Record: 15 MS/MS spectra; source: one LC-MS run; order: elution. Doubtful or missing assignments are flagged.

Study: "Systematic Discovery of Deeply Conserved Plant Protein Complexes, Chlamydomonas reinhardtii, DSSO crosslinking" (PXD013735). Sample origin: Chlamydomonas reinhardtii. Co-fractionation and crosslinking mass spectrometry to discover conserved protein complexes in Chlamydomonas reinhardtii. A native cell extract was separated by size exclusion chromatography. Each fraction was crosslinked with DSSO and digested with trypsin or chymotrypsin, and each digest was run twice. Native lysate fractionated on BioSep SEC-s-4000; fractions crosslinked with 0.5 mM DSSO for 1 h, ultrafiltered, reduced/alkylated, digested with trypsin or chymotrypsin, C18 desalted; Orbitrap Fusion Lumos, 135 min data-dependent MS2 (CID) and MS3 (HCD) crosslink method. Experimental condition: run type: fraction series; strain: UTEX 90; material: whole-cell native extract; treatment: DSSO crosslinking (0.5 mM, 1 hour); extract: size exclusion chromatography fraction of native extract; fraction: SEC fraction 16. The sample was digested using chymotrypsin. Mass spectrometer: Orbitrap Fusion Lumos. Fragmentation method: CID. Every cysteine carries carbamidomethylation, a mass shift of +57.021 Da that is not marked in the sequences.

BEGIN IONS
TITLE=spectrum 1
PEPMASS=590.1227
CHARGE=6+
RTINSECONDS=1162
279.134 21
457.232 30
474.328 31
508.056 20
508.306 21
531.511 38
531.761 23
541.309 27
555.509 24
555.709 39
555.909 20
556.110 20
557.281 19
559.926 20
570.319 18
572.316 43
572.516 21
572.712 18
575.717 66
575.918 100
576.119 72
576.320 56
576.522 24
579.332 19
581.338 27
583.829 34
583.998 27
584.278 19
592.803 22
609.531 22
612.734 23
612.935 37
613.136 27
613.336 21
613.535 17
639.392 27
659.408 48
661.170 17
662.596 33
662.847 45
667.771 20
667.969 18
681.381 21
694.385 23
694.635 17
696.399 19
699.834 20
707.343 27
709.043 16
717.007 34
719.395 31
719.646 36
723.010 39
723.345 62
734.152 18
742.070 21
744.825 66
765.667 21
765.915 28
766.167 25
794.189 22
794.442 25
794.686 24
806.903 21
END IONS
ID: SLKGGGSRSAPDAGQPRDQQEDTGM[Oxidation]QRVAASSKF
Probability correct: 30%
Other contenders: none close
What each peak is: 457.232 is b15+++, 557.281 is b12++, 592.803 is b13++, 707.343 is y13++, 723.010 is y19+++, 723.345 is y19+++ isotope

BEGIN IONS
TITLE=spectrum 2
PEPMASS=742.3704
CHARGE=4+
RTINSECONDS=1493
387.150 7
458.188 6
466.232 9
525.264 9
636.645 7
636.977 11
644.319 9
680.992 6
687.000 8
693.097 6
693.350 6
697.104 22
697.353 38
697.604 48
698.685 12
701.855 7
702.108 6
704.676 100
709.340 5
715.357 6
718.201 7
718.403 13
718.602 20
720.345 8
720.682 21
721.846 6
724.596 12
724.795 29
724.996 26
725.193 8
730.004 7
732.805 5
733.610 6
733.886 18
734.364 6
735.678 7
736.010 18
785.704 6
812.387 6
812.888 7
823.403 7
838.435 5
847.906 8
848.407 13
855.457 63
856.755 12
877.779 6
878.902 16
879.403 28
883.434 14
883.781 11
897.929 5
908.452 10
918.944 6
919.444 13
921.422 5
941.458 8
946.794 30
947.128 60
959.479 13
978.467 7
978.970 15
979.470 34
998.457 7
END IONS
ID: KDGVVLGADTRSTSGSTVADKNCSKIHY
Probability correct: 85%
Other contenders: none close
PTMs: only the fixed ones
Elemental formula: C123H204N38O45S
Theoretical neutral mass: 2965.4563 Da
Precursor error: -1.3 ppm
Protein: Proteasome subunit beta (CHLRE_10g424400v5, A8ICB3)
Order not shown by the fragments: G3-V5, G7-D9, T10-D20, N22-Y28
What each peak is: 525.264 is y8++, 704.676 is y19+++, 785.704 is y22+++, 823.403 is y23+++, 838.435 is b9-NH3, 855.457 is b9, 908.452 is y26+++, 921.422 is y7, 946.794 is y27+++, 947.128 is y27+++ isotope, 959.479 is b20++

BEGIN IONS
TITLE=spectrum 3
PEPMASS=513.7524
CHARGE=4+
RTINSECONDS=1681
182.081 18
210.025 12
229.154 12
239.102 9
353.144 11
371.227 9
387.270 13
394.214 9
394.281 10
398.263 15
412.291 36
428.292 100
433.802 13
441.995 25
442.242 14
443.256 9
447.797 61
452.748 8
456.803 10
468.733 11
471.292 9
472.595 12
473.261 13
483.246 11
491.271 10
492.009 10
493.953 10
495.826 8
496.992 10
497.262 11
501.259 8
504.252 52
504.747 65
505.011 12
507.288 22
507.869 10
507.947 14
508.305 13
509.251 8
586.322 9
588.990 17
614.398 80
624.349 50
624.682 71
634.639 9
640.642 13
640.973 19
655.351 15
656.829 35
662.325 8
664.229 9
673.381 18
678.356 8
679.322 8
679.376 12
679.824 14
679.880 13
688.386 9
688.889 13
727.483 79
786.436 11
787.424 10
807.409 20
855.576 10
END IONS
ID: none found

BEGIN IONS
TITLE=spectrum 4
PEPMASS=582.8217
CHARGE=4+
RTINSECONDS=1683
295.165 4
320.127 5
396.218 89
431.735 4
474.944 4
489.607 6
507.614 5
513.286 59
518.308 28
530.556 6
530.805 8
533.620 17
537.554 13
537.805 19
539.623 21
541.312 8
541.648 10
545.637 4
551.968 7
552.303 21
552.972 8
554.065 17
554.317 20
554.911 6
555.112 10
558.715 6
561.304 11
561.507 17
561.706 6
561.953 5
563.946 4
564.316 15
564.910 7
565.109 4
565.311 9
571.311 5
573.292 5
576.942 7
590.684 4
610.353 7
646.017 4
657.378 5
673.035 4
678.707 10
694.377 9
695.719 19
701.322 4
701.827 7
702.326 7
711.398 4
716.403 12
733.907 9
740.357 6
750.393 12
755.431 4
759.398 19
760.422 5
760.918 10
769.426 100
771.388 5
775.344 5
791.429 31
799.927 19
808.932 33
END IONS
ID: DKDAEGKRRTVPLAPGDKVLY
Probability correct: 90%
Other contenders: none close
PTMs: none
Elemental formula: C102H170N30O32
Theoretical neutral mass: 2327.2597 Da
Precursor error: -0.9 ppm
Protein: 20 kDa chaperonin, chloroplastic (CHLRE_12g505850v5, A8IJY7)
Order not shown by the fragments: A4-E5, G6-L13, G16-V19
What each peak is: 295.165 is y2, 396.218 is y7++, 431.735 is y8++, 489.607 is b13+++, 513.286 is b14+++, 545.637 is b15+++, 554.065 is y20++++, 554.317 is y20++++ isotope, 590.684 is y16+++, 610.353 is PGDKVL internal, 657.378 is y18+++, 678.707 is b19+++, 694.377 is y6, 695.719 is y19+++, 716.403 is b20+++, 733.907 is b13++, 760.422 is b14-H2O++, 760.918 is b14-NH3++, 769.426 is b14++, 791.429 is y7

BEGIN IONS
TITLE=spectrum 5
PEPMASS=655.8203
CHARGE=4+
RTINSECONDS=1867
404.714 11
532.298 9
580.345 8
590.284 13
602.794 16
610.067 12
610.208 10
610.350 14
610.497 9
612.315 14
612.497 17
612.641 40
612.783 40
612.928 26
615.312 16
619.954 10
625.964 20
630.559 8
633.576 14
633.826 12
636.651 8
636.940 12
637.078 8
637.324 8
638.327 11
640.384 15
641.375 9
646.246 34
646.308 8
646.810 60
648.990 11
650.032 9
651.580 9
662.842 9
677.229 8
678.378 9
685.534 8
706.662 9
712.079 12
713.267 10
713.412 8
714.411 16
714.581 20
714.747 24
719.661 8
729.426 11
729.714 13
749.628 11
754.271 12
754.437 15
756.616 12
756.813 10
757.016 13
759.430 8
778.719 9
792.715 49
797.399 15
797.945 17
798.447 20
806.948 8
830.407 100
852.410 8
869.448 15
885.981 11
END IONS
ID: no confident match

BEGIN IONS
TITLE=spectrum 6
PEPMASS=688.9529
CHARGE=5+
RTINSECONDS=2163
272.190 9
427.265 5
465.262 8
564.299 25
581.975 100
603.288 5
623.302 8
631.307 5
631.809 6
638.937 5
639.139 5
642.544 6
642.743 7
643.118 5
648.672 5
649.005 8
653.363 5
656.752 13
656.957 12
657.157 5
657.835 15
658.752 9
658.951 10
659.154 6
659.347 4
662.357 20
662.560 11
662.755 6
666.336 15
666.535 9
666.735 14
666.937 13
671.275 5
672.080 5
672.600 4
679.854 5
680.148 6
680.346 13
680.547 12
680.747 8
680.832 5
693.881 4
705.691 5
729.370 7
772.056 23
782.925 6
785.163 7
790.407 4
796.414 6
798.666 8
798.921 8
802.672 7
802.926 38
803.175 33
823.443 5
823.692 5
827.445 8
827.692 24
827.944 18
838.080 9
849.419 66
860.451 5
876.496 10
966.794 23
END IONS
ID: TVRRAAATNADGAAGAGADGRSGVSAAEAEADRRVL
Probability correct: 60%
Other contenders: none close
What each peak is: 272.190 is y4++, 465.262 is y8++, 564.299 is b11++, 581.975 is y17+++, 705.691 is y22+++, 729.370 is y23+++, 772.056 is y25+++, 838.080 is b28+++, 849.419 is b19++, 966.794 is b32+++

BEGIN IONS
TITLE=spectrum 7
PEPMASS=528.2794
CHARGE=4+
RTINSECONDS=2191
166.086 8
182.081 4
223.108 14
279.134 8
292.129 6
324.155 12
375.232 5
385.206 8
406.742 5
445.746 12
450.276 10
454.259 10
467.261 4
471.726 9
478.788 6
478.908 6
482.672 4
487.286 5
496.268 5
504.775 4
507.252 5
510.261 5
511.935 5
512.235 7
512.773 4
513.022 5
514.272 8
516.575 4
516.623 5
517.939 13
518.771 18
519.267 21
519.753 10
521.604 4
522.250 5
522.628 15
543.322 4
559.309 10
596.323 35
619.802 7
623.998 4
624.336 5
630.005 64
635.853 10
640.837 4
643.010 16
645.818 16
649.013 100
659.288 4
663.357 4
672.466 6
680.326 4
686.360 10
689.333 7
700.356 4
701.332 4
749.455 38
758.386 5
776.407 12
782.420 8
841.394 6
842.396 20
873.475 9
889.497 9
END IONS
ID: KITTDPEERTTVKSSITGF
Probability correct: 90%
Other contenders: none close
PTMs: none
Elemental formula: C91H152N24O33
Theoretical neutral mass: 2109.0954 Da
Precursor error: -3.3 ppm
Protein: Cyanobacterial aminoacyl-tRNA synthetase CAAD domain-containing protein (CHLRE_12g550702v5, A8JHG4)
Order not shown by the fragments: K1-D5, P6-E7, E8-V12, K13-I16
What each peak is: 166.086 is y1, 223.108 is y2, 324.155 is y3, 517.939 is y14+++, 559.309 is b5, 596.323 is b16+++, 630.005 is b17+++, 649.013 is b18+++, 663.357 is y12++, 686.360 is b12++, 776.407 is y14++

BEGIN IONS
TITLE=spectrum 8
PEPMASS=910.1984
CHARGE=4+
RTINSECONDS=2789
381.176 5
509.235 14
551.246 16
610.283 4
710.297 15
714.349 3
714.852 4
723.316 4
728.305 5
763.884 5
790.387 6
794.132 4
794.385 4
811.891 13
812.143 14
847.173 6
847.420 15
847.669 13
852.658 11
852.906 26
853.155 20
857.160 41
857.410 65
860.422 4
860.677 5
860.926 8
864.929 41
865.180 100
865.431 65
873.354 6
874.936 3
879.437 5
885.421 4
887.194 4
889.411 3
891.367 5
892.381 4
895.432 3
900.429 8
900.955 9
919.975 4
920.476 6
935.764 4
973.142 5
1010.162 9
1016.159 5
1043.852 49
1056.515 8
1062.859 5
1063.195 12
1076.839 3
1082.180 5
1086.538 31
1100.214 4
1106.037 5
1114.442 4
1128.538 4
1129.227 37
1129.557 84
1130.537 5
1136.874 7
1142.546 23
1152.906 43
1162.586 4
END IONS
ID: VIPAQGTRDDNM[Oxidation]IVVNVGAQSTRDGAM[Oxidation]KATGAQAY
Probability correct: 90%
Other contenders: none close
PTMs: oxidation on M12 and oxidation on M27
Elemental formula: C150H249N47O54S2
Theoretical neutral mass: 3636.7624 Da
Precursor error: +0.6 ppm
Order not shown by the fragments: V1-I2, P3-M12, V15-V17, G18-A29
What each peak is: 381.176 is y3, 509.235 is y5, 610.283 is y6, 714.349 is b13++, 714.852 is b13++ isotope, 763.884 is b14++, 857.160 is y33++++, 857.410 is y33++++ isotope, 900.429 is y18++, 919.975 is b17++, 920.476 is b17++ isotope, 1010.162 is b29+++, 1043.852 is b30+++, 1056.515 is y21++, 1062.859 is b31+++, 1063.195 is b31+++ isotope, 1086.538 is b32+++, 1106.037 is y22++, 1129.227 is b33+++, 1129.557 is b33+++ isotope, 1142.546 is y33+++, 1152.906 is b34+++, 1162.586 is y23++

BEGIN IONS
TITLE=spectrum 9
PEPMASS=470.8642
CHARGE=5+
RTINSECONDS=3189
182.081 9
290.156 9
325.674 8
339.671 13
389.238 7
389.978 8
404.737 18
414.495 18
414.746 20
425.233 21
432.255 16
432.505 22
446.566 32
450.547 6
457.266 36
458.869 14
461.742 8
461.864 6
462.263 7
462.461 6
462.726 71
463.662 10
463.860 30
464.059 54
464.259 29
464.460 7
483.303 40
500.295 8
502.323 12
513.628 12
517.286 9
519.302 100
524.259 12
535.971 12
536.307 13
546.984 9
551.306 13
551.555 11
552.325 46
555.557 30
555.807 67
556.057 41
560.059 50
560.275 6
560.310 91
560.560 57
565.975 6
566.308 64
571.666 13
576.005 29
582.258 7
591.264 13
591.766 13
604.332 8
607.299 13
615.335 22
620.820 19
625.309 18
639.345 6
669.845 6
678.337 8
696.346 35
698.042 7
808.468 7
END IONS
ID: RYFGTAVGKARQAAKNEIEKL
Probability correct: 90%
Other contenders: none close
PTMs: none
Elemental formula: C104H172N32O30
Theoretical neutral mass: 2349.2917 Da
Precursor error: -3.0 ppm
Protein: Proteasome subunit alpha type-3 (CHLRE_14g619550v5, A8HP17)
Order not shown by the fragments: R1-G4, K9-R11, Q12-K15, N16-E17, E19-L21
What each peak is: 339.671 is b6-H2O++, 389.238 is y3, 464.259 is y8-NH3++, 500.295 is y13+++, 502.323 is y4, 517.286 is b10-H2O++, 519.302 is y14+++, 524.259 is b4, 535.971 is b15+++, 536.307 is b15+++ isotope, 552.325 is y15+++, 576.005 is y16+++, 604.332 is b11++, 607.299 is b5-H2O, 625.309 is b5, 678.337 is b6-H2O, 696.346 is b6

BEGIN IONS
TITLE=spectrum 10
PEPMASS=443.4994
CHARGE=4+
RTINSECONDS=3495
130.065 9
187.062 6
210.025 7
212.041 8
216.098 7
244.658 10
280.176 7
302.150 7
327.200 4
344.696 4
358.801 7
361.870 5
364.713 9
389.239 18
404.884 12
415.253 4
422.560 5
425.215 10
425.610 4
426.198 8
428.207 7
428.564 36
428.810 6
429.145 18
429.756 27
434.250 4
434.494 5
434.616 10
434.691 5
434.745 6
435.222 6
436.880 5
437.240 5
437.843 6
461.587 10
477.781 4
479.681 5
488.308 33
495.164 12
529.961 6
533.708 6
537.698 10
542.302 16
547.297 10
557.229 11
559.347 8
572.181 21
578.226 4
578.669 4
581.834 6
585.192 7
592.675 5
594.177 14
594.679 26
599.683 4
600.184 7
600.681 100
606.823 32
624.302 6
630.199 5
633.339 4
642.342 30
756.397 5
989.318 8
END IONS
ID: RVPGGM[Oxidation]KVIEEAVEKL
Probability correct: 90%
Other contenders: none close
PTMs: oxidation on M6
Elemental formula: C77H135N21O24S
Theoretical neutral mass: 1769.9710 Da
Precursor error: -1.4 ppm
Order not shown by the fragments: R1-I9
What each peak is: 244.658 is y4++, 280.176 is y5++, 344.696 is y6++, 361.870 is b10+++, 389.239 is y3, 404.884 is b11+++, 428.564 is b12+++, 461.587 is b13+++, 477.781 is b9++, 488.308 is y4, 542.302 is b10++, 547.297 is b15+++, 559.347 is y5, 606.823 is b11++, 633.339 is b12-H2O++, 642.342 is b12++, 756.397 is b14++

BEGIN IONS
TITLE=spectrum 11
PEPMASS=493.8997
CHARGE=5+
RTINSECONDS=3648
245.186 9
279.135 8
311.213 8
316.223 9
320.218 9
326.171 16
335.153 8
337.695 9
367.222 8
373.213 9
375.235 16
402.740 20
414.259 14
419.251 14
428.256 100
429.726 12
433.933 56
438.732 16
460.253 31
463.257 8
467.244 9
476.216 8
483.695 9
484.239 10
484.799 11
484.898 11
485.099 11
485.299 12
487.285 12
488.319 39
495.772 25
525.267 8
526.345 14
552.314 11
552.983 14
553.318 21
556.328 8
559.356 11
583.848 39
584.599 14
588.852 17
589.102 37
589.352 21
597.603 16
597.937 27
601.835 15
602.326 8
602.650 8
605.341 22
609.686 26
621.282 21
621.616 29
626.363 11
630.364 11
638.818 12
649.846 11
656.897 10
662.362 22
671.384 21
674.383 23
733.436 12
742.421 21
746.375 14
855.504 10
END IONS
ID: GRAIKLGIIEDTTNRNRLAKLL
Probability correct: 60%
Other contenders: none close
What each peak is: 245.186 is y2, 311.213 is b6-H2O++, 320.218 is b6++, 433.933 is y11+++, 526.345 is b5, 552.983 is y14+++, 553.318 is y14+++ isotope, 583.848 is b11++, 609.686 is y16+++

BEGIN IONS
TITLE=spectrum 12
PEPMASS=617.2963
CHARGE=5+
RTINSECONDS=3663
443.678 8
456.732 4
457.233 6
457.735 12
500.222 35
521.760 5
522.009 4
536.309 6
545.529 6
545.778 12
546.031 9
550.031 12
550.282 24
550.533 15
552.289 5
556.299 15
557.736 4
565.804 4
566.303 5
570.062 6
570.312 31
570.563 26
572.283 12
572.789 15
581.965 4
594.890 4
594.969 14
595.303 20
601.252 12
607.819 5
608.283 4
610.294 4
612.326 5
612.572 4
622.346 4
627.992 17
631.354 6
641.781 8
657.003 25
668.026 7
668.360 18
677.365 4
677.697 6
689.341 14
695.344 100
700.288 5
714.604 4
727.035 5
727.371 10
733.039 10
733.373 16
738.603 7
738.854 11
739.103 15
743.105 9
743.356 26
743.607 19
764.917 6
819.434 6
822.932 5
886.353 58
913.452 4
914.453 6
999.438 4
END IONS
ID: [Acetyl]-ADGREEGEIDSVEPDFSKKHPLENRW
Probability correct: 60%
Other contenders: none close
What each peak is: 443.678 is b8++, 457.233 is y3-H2O, 500.222 is b9++, 557.736 is b10++, 594.969 is y14+++, 595.303 is y14+++ isotope, 601.252 is b11++, 627.992 is y15+++, 641.781 is b12-H2O++, 657.003 is y16+++, 695.344 is y17+++, 700.288 is b6, 733.039 is y18+++, 733.373 is y18+++ isotope, 886.353 is b8, 999.438 is b9

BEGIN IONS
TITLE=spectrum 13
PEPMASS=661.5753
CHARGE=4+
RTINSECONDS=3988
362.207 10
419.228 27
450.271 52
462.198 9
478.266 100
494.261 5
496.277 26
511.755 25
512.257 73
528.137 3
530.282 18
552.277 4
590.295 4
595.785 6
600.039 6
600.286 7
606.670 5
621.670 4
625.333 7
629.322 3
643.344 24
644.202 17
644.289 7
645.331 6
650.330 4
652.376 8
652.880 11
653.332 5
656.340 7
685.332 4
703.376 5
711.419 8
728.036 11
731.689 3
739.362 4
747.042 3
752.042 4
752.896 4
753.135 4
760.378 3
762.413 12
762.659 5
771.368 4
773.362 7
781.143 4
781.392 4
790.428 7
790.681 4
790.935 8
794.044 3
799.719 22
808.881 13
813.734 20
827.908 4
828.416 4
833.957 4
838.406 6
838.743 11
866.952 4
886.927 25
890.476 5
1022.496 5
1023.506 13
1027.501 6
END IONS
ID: FVPPSSGGGGGGQAAKDALGNDIKAGEW
Probability correct: 90%
Other contenders: none close
PTMs: none
Elemental formula: C115H175N33O39
Theoretical neutral mass: 2642.2725 Da
Precursor error: -0.2 ppm
Protein: Cytochrome b6-f complex iron-sulfur subunit, chloroplastic (petC, P49728)
Order not shown by the fragments: F1-V2, P3-A18, G20-D22, A25-E27
What each peak is: 462.198 is y4, 590.295 is y5, 600.039 is y26++++, 600.286 is y26++++ isotope, 703.376 is y6, 728.036 is b24+++, 771.368 is b18++, 799.719 is y26+++, 813.734 is b27+++, 827.908 is b19++, 828.416 is b19++ isotope, 1027.501 is b23++

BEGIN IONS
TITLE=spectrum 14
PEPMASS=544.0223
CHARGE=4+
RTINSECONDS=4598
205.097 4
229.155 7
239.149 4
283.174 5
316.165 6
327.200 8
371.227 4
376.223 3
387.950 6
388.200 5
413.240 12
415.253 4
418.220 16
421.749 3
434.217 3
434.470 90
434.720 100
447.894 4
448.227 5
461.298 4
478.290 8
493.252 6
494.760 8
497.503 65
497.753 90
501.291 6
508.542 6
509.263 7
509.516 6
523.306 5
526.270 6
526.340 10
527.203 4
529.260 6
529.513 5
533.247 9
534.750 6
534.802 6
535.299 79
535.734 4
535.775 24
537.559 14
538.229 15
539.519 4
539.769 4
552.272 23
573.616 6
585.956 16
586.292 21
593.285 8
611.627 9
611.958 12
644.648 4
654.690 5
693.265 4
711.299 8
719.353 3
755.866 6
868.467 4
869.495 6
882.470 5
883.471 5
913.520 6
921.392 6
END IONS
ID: [Gln->pyro-Glu]-QIVDGRFRDDRWIDGRW
Probability correct: 90%
Other contenders: none close
PTMs: cyclisation to pyroglutamate on the N-terminus
Elemental formula: C97H141N31O27
Theoretical neutral mass: 2172.0613 Da
Precursor error: -0.6 ppm
Order not shown by the fragments: Q1-D9, W12-I13, G15-R16
What each peak is: 205.097 is y1, 418.220 is y3, 447.894 is b11+++, 448.227 is b11+++ isotope, 494.760 is y7++, 533.247 is y4, 535.775 is b9++, 539.519 is p-H2O++++, 539.769 is p-NH3++++, 552.272 is y8++, 585.956 is b14+++, 586.292 is b14+++ isotope, 593.285 is b10++, 755.866 is b12-NH3++

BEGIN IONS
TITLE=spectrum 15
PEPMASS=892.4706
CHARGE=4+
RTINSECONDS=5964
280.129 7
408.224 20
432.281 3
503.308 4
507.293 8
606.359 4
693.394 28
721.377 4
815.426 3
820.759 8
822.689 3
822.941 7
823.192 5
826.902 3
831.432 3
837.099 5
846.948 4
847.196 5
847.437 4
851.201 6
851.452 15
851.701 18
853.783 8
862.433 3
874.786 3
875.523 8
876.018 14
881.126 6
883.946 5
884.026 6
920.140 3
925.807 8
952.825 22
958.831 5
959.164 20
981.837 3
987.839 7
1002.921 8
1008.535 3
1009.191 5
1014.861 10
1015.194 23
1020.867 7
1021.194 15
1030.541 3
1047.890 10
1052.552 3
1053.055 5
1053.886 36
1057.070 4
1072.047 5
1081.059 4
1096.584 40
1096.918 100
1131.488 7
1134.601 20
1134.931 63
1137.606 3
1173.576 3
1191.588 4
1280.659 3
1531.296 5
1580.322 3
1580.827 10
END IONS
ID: AAKTEDVVFVQTTSADVAKAAGLDAVDTVSVVKNF
Probability correct: 90%
Other contenders: none close
PTMs: none
Elemental formula: C157H256N40O54
Theoretical neutral mass: 3565.8516 Da
Precursor error: +0.5 ppm
Protein: Protein disulfide-isomerase (PDI, O48949)
Order not shown by the fragments: A1-A21, D24-A25, D27-T28
What each peak is: 280.129 is y2, 408.224 is y3, 507.293 is y4, 606.359 is y5, 693.394 is y6, 820.759 is b25+++, 853.783 is b26+++, 925.807 is b28+++, 958.831 is b29+++, 987.839 is b30+++, 1008.535 is y9, 1020.867 is b31+++, 1021.194 is b31+++ isotope, 1052.552 is b21++, 1053.055 is b21++ isotope, 1053.886 is b32+++, 1072.047 is b22-H2O++, 1081.059 is b22++, 1096.584 is b33+++, 1096.918 is b33+++ isotope, 1134.601 is b34+++, 1134.931 is b34+++ isotope, 1137.606 is b23++, 1580.322 is b32++, 1580.827 is b32++ isotope